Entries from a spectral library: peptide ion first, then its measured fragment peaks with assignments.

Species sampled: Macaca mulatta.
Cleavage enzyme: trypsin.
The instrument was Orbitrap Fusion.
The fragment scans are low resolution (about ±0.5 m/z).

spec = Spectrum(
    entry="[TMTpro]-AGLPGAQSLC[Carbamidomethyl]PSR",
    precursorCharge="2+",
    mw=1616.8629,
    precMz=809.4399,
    mzs=np.array([348.33,359.19,376.22,433.28,440.20,451.36,452.28,468.30,469.26,470.25,518.32,519.23,545.43,546.37,547.28,719.40,771.49,776.39,776.94,777.49,778.43,788.01,788.51,800.43,800.91,899.47,938.59,975.49,1026.88,1055.48,1072.49,1072.99,1073.54,1074.64,1081.55,1099.58,1147.59,1148.58,1149.64,1150.58,1166.55,1167.61,1185.52,1242.58,1243.21,1243.68,1259.71,1313.68,1385.63,1386.75,1387.67,1388.67,1389.69,1445.62,1455.77,1456.78,1457.74,1458.72,1459.71,1460.70,1461.76,1462.76,1463.65,1464.17]),
    intensities=np.array([2,3,8,14,4,8,3,13,9,3,15,4,5,57,6,4,3,4,3,5,3,4,9,5,4,4,3,3,3,3,100,7,34,3,3,4,3,9,27,8,10,3,4,28,3,5,12,4,3,3,3,6,3,2,9,20,31,15,8,12,17,42,17,2]),
    label=["a1","y3","b1","b2","","","","","","","a3","y4","","b3","b3 iso1","y6","b6","","","","","","","p-H2O++","","b7","","y9","","y10-NH3","y10","","","","b9-H2O","b9","","","","","","","y11","y12","","","b10","","","","","","","","","","","","","","","","",""]
)
ID confidence: confident, 99%

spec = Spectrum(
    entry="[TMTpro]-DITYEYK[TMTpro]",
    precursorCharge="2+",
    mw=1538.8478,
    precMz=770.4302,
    mzs=np.array([388.25,420.24,421.09,451.38,505.41,532.36,533.35,534.31,590.40,613.30,614.33,615.30,616.24,634.39,635.40,725.33,739.15,743.37,744.41,747.37,748.44,748.79,761.47,761.87,779.41,797.42,906.50,907.49,925.54,926.47,926.93,927.46,1006.57,1007.52,1008.57,1089.53,1090.51,1107.59,1120.65,1121.57,1122.57,1235.67,1236.56,1307.64,1308.60,1309.68,1310.65,1311.67,1361.64,1362.69,1377.69,1378.72,1379.67,1380.63,1381.73,1382.72,1383.74,1384.35,1384.72,1385.69,1386.03,1386.84,1408.83,1413.75]),
    intensities=np.array([3,47,3,23,3,3,30,3,6,3,61,9,4,30,3,4,3,30,3,4,12,3,28,5,5,18,28,9,4,48,5,16,5,44,12,24,6,6,65,12,3,12,3,12,9,4,15,3,5,3,23,67,100,43,15,34,21,4,62,33,4,6,4,4]),
    label=["","b1","b1 iso1","y1","a2","","b2","b2 iso1","","","y2","y2 iso1","","b3","b3 iso1","y3-H2O","","y3","y3 iso1","","","","p-H2O++","","b4-H2O","b4","y4","y4 iso1","","b5","","","","y5","y5 iso1","b6","b6 iso1","","y6","y6 iso1","","","","","","","","","","","","","","","","","","","","","","","",""]
)
ID confidence: confident, 99%